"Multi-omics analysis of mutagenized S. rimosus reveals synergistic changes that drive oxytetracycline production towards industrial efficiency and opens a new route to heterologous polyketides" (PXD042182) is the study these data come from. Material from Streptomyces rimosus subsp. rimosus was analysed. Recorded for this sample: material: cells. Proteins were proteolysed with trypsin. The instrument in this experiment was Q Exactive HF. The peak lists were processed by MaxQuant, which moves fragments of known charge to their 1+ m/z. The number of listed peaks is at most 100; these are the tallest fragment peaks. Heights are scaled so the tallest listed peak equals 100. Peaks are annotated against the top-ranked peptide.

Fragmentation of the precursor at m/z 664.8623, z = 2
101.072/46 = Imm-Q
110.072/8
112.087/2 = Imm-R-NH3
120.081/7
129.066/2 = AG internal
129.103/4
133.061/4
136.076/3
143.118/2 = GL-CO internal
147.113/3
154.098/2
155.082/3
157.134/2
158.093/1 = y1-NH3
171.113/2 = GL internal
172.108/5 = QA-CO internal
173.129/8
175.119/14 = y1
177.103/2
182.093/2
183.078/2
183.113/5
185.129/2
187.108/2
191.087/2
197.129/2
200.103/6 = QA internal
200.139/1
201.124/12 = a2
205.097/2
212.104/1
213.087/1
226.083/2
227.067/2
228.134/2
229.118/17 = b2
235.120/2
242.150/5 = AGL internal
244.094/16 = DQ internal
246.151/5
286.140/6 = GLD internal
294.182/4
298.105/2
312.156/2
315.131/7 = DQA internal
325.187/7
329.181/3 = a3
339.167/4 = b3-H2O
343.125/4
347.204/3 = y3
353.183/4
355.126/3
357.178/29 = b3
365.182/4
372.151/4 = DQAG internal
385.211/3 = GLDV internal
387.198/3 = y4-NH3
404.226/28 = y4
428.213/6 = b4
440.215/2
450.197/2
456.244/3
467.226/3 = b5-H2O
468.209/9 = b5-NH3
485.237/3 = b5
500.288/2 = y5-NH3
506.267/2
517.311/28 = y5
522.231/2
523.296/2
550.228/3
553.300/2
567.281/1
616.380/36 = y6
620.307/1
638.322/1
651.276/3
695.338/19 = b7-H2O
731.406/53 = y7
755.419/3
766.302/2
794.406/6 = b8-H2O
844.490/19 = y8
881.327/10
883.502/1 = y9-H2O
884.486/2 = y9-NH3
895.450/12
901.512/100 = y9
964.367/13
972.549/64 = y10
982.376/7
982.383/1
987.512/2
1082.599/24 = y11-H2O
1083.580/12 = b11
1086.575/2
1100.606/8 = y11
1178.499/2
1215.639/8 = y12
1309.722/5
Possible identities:
- LDQAGLDVLGTAR - firm
Monoisotopic mass: 1327.7096 Da; Matched intensity: 76%; Cleavages seen: 12 of 12; From protein: Chaperonin GroEL (groL2, A0ABY3Z609); Protein's organism: Streptomyces rimosus; Measured neutral mass: 1327.710 Da; Residues the ladder does not order: none